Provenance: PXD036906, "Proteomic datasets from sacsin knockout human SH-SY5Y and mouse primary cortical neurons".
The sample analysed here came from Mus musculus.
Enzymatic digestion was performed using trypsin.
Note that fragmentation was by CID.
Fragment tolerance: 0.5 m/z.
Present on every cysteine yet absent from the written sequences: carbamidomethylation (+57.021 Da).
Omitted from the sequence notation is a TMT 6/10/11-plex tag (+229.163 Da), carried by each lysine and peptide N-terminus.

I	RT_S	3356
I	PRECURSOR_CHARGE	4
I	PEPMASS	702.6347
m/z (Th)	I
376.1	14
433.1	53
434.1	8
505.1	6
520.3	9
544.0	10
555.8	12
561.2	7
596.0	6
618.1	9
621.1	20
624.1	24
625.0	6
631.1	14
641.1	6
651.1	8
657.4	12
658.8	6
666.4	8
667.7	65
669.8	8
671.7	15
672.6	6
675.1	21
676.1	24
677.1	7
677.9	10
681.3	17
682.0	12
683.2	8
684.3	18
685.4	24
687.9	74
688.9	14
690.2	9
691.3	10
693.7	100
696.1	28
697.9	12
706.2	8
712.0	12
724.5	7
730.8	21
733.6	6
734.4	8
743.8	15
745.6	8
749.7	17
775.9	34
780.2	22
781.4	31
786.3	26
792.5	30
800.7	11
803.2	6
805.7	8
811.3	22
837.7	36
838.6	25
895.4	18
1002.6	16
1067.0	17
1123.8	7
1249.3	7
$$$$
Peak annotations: 376.1 (y1); 433.1 (y2); 434.1 (y2 iso1); 544.0 (b6++); 624.1 (y11++); 657.4 (y5-H2O); 781.4 (b10++); 786.3 (y7-NH3); 837.7 (b11++); 895.4 (b12++); 1067.0 (b16++)
Candidate sequences:
1. VEVGKDQEFAIDTNGAGGQGK (99%)
Mods: only the fixed ones; Formula: C113[13C]12H202N29[15N]3O40; Calculated mass: 2806.5070 Da; Precursor mass error: +1.0 ppm; Share of listed intensity explained: 22%; Bond coverage: 7 of 20; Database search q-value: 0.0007; From protein: Filamin-B (Flnb, Q80X90); Residues: 956-976; Neutral mass: 2806.510 Da; Residues whose order the peaks leave open: V1-D6, Q7-A10, T13-A16, G17-Q19